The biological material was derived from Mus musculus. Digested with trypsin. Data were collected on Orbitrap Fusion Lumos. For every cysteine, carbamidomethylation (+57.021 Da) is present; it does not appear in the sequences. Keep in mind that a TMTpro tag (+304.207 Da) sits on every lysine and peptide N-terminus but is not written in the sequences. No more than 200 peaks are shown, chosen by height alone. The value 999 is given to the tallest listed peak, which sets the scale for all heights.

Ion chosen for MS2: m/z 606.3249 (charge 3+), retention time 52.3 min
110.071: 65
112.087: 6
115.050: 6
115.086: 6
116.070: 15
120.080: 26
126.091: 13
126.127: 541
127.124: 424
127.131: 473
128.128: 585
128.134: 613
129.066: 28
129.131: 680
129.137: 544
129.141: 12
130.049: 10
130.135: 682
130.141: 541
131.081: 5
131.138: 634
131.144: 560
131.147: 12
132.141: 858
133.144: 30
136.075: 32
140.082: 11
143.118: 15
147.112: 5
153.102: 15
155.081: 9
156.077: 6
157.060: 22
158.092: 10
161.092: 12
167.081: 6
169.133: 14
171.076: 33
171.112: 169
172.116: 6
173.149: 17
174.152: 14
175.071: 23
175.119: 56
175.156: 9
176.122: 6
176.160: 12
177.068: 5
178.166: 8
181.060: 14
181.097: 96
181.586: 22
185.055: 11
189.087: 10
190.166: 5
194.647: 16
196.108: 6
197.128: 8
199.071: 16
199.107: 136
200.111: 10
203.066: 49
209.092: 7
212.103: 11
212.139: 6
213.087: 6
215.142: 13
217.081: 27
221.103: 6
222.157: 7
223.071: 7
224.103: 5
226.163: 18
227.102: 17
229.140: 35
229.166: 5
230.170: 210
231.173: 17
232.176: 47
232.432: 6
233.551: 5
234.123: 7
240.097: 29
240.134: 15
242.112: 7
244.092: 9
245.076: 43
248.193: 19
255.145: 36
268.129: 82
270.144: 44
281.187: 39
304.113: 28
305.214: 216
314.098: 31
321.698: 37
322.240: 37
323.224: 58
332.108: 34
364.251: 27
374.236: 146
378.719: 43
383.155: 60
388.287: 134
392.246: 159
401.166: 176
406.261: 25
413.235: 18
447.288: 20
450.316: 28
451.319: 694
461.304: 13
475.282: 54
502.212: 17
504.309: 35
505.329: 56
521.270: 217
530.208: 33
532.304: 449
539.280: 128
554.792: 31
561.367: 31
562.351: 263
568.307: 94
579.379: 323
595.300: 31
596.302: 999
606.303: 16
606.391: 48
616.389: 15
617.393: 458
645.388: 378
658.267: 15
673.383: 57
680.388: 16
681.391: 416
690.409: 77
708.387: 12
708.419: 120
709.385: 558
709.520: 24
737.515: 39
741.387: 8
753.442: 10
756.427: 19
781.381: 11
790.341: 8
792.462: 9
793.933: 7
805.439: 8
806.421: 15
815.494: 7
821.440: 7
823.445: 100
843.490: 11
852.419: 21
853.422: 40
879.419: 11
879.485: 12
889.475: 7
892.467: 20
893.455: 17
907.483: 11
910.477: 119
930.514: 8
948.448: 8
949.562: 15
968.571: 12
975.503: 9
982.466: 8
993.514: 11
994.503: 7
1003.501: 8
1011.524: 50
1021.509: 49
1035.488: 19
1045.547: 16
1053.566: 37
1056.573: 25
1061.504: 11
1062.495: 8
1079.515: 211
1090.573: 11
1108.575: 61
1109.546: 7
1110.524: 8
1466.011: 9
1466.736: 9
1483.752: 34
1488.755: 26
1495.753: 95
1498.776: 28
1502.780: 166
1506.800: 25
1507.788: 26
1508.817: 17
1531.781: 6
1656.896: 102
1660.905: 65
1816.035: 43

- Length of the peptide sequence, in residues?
  Number of residues: 11.

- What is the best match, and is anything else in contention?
  #1 SM(+15.99)GLPTSDEQK: 99%

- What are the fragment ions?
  [(126.127, "tag reporter"), (127.124, "tag reporter"), (127.131, "tag reporter"), (128.128, "tag reporter"), (128.134, "tag reporter"), (129.131, "tag reporter"), (129.137, "tag reporter"), (129.141, "tag reporter"), (130.135, "tag reporter"), (130.141, "tag reporter"), (131.138, "tag reporter"), (131.144, "tag reporter"), (131.147, "tag reporter"), (132.141, "tag reporter"), (133.144, "tag reporter"), (143.118, "internal GL-CO"), (161.092, "internal TS-CO"), (171.076, "internal TS-H2O"), (171.112, "internal GL"), (172.116, "internal GL isotope"), (175.071, "internal SD-CO"), (181.097, "internal PT-H2O"), (185.055, "internal SD-H2O"), (189.087, "internal TS"), (199.107, "internal PT"), (200.111, "internal PT isotope"), (203.066, "internal SD"), (217.081, "internal DE-CO"), (226.163, "y1++"), (245.076, "internal DE"), (304.113, "internal TSD"), (305.214, "whole tag"), (314.098, "internal SDE-H2O"), (332.108, "internal SDE"), (364.251, "a1"), (392.246, "b1"), (401.166, "internal PTSD"), (451.319, "y1"), (475.282, "b2-CH4SO"), (521.270, "b2-H2O"), (530.208, "internal PTSDE"), (532.304, "b3-CH4SO"), (539.280, "b2"), (554.792, "y7++"), (561.367, "y2-H2O"), (562.351, "y2-NH3"), (568.307, "a3"), (579.379, "y2"), (596.302, "b3"), (645.388, "b4-CH4SO"), (658.267, "internal PTSDEQ"), (681.391, "a4"), (690.409, "y3-H2O"), (708.419, "y3"), (709.385, "b4"), (805.439, "y4-H2O"), (806.421, "y4-NH3"), (823.445, "y4"), (843.490, "b6-CH4SO"), (879.485, "a6"), (889.475, "b6-H2O"), (892.467, "y5-H2O"), (893.455, "y5-NH3"), (907.483, "b6"), (910.477, "y5"), (930.514, "b7-CH4SO"), (993.514, "y6-H2O"), (1011.524, "y6"), (1045.547, "b8-CH4SO"), (1090.573, "y7-H2O"), (1108.575, "y7"), (1109.546, "b8")]

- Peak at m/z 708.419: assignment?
  m/z 708.419 is assigned as y3, that is, the last 3 residues (EQK), charge 1+.

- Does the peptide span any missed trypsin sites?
  Missed cleavages: none.

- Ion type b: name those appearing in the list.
  b1, b2, b3, b4, b6 and b8.